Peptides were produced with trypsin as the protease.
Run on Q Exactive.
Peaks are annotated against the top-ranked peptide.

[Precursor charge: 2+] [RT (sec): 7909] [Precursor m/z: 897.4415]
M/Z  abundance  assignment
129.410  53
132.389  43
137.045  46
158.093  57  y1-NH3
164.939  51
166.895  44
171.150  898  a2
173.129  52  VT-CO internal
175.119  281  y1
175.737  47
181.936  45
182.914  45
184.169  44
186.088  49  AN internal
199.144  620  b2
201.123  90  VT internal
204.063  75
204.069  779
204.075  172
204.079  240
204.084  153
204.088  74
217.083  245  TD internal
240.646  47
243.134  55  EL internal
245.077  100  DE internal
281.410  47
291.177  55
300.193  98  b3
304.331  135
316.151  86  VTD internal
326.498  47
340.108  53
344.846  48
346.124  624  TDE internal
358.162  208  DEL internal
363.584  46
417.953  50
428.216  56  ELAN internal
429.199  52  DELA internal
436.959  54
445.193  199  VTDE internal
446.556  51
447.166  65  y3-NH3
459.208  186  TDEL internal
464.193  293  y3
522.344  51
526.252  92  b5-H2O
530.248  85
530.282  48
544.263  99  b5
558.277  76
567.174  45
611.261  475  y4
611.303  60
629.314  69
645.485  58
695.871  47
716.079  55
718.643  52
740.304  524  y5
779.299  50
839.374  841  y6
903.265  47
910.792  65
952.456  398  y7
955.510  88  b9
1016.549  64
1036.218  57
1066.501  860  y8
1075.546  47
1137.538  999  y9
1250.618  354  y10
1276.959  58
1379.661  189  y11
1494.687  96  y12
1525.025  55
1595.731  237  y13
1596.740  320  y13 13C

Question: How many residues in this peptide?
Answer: 15 amino acid residues.

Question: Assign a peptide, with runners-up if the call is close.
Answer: VVTDELANLVEFC(+57.02)ER, 99%

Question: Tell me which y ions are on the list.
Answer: y1, y3, y4, y5, y6, y7, y8, y9, y10, y11, y12 and y13.